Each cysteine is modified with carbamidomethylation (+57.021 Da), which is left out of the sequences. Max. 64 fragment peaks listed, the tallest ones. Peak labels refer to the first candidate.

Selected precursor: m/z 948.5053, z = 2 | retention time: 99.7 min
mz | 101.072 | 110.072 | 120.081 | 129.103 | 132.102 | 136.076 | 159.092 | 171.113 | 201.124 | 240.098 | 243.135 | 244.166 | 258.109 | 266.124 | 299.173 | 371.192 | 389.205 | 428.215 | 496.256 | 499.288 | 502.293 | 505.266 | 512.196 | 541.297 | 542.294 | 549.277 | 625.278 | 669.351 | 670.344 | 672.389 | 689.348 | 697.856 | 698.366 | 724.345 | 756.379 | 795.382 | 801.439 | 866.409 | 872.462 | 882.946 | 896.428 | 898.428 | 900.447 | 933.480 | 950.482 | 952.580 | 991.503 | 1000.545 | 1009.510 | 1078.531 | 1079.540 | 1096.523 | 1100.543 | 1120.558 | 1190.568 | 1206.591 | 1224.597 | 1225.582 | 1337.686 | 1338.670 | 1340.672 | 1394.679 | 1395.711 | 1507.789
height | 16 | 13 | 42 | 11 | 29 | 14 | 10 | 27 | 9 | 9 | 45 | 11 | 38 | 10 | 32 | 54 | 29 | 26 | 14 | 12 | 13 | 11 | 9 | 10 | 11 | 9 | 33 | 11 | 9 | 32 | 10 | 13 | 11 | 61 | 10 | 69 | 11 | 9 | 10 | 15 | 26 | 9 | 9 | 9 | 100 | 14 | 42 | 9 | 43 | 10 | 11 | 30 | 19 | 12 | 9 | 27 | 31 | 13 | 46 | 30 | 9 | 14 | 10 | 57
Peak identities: y1 +L (132.102), y3 +QE (389.205), y4 +L (502.293), y6 +LG (672.389), b2 +HQ (266.124), b4 +MD (512.196), b5 +L (625.278), b6 +V (724.345), b7 +A (795.382), b8 +T (896.428), b9 +L (1009.510), b9++ (505.266), b11 +SQ (1224.597), b12 +L (1337.686), b12++ (669.351), b13++ +G (697.856), b14 +L (1507.789), b16++ +QE (882.946), y2-H2O (243.135), y3-H2O (371.192), y5-H2O (541.297), b9-H2O (991.503), b9-H2O++ (496.256), b10-H2O (1078.531), b10-NH3 (1079.540), b11-H2O (1206.591), b13-NH3++ (689.348), internal VA (171.113), internal LS (201.124), internal QE-H2O (240.098), internal QE (258.109), internal QLG (299.173), internal GLQE (428.215), imm(Q) (101.072), imm(H) (110.072)
What it could be: {"HQMDLVATLSQLGLQEL": "99%"}
PTMs: none
Monoisotopic mass: 1894.9822 Da
Cleavages seen: 12 of 16
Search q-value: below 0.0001
Termini: one end was not made by the enzyme

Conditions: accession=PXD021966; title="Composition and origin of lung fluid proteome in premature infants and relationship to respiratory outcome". Origin (species): Homo sapiens. Recorded for this sample: material: tracheal aspirate; clinical group: intubated premature infant with lung injury. Proteins were digested with trypsin. Precursors were fragmented using HCD; instrument: Q Exactive.